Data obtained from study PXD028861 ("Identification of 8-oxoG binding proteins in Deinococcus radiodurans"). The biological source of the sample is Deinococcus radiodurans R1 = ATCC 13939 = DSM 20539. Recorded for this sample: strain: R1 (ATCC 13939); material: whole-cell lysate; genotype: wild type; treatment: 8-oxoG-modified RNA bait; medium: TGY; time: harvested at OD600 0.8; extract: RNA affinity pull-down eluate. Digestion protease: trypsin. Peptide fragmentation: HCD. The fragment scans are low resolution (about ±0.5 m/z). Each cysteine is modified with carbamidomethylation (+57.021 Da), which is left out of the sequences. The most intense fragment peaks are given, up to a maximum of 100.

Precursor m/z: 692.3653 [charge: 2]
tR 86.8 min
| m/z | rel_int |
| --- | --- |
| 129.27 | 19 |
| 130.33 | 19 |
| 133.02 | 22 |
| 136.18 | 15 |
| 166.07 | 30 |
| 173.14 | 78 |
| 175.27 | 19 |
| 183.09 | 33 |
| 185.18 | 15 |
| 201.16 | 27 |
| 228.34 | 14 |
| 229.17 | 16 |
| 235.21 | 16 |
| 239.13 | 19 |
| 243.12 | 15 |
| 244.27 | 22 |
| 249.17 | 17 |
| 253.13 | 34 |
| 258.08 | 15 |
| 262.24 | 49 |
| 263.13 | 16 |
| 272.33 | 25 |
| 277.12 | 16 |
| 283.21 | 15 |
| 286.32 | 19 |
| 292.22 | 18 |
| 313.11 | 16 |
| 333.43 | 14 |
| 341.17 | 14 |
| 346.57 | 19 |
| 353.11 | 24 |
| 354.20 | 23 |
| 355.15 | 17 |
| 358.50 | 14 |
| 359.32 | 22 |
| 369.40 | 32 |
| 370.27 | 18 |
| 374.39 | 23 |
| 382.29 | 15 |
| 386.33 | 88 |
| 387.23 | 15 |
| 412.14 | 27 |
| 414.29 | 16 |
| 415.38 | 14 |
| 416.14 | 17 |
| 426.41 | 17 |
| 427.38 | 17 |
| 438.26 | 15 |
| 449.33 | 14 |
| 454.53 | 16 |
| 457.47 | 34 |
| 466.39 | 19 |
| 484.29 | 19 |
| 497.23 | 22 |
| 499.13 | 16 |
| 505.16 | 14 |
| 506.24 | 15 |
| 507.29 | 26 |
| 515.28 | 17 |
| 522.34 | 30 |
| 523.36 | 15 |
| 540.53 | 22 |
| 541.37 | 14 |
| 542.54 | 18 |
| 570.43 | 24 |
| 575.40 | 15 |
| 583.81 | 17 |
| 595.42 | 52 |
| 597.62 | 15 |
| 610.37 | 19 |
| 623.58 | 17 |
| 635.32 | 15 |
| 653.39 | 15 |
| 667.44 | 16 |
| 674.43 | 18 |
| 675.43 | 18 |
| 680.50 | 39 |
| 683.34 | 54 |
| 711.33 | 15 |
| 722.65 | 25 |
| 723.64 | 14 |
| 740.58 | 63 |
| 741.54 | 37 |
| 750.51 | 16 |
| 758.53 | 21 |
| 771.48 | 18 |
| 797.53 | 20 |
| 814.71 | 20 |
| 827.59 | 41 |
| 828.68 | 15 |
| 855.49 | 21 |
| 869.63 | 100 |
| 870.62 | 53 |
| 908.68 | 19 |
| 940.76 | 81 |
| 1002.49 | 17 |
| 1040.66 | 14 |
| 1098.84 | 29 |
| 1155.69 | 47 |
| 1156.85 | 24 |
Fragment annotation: y1 +R at 175.27, y4 +PGG at 386.33, y5 +A at 457.47, y6 +L at 570.43, y8 +GL at 740.58, y9 +E at 869.63, y10 +A at 940.76, y12 +SA at 1098.84, b2 +DG at 173.14, b3 +L at 286.32, b6 +SAA at 515.28, b9 +EGL at 814.71, y4 isotope at 387.23, y8 isotope at 741.54, y9 isotope at 870.62
Assignment: DGLSAAEGLLAPGGR
How sure: high
Elemental formula: C58H98N18O21 | Error: +0.5 ppm | Explained intensity: 28% | Bond coverage: 9 of 14 | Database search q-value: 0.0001 | Organism: Deinococcus radiodurans | Observed mass: 1382.716 Da | Residues whose order the peaks leave open: D1-G2, S4-A5, G8-L9, P12-G14